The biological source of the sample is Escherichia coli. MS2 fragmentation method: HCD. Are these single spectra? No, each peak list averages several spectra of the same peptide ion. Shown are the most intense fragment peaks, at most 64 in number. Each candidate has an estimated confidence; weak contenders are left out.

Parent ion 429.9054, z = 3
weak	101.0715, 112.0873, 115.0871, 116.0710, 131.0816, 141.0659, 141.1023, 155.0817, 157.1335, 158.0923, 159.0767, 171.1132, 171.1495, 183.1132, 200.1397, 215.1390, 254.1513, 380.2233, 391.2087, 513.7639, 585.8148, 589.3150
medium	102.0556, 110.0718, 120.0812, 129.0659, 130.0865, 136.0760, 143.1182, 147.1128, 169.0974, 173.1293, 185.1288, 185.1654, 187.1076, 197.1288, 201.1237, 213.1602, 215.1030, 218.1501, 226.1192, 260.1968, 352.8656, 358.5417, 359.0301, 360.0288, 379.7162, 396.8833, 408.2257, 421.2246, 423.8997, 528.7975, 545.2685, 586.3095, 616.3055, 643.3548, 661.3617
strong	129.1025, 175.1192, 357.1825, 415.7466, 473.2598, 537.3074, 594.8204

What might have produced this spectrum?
{"VDKDAVSRLER": 0.99}

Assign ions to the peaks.
ion	m/z
y10^2	594.8204
y9^2	537.3074
y8^2	473.2598
y7^2	415.7466
y1	175.1192
y10^3	396.8833
a2	187.1076
imm E	102.0556
internal AV-28	143.1182
y10-17^2	586.3095
y9-17^2	528.7975
y9^3	358.5417
b2	215.1030
y5-17	643.3548
prec-18^3	423.8997
y6^2	380.2233
y10-18^2	585.8148
internal AV	171.1132
imm R-17	112.0873
y1-17	158.0923